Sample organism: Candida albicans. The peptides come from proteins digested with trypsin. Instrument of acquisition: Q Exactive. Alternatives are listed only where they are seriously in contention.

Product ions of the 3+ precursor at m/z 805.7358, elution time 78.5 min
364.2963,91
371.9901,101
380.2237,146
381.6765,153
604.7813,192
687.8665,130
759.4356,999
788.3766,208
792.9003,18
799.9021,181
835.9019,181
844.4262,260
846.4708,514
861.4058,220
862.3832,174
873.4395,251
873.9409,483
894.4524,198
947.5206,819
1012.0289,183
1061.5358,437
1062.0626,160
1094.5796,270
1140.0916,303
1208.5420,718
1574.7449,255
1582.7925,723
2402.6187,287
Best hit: YNFLSHM[Oxidation]ALDIFTSPSSLSLR (prob. 90%)
Mods: oxidation on M7; Formula: C109H167N27O33S; Monoisotopic mass: 2414.1940 Da; Precursor error: -3.5 ppm; Protein: Uncharacterized protein (TCA17, A0A1D8PMJ9); Species: Candida albicans
Annotation:
y7	759.4356
y7++	380.2237
y8	846.4708
y9	947.5206
y10	1094.5796
b6++	381.6765
b10	1208.5420
b10++	604.7813